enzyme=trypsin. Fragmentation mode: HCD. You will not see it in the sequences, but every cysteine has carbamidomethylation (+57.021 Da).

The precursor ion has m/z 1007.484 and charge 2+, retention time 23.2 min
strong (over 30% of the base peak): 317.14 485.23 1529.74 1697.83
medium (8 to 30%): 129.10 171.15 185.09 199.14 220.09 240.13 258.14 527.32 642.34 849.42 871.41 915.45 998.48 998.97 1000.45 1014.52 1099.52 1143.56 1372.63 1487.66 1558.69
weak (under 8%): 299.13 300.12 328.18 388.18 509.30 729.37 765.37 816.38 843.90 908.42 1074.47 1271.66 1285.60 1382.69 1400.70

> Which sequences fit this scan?
VVEKADSWVEKEEPAPSN - very high, 99%

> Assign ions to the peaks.
317.14 (y3); 485.23 (y5); 1529.74 (b13); 1697.83 (b15); 240.13 (internal-EK-H2O); 185.09 (internal-PS); 171.15 (a2); 199.14 (b2); 998.97 (parent-NH3(2+)); 642.34 (b6); 1558.69 (y14); 1000.45 (y9); 220.09 (y2); 1099.52 (y10); 527.32 (b5); 1487.66 (y13); 1372.63 (y12); 871.41 (y8); 849.42 (b15(2+)); 258.14 (internal-EK); 915.45 (b8); 1014.52 (b9); 1143.56 (b10); 998.48 (parent-H2O(2+)); 1400.70 (b12); 843.90 (y15(2+)); 1285.60 (y11); 300.12 (y3-NH3); 328.18 (b3); 388.18 (y4); 908.42 (y16(2+)); 765.37 (b13(2+)); 729.37 (b7); 1271.66 (b11); 1382.69 (b12-H2O); 299.13 (y3-H2O); 509.30 (b5-H2O)

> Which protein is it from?
Cell cycle and apoptosis regulator protein 2 (CCAR2, Q8N163), residues 906 to 923.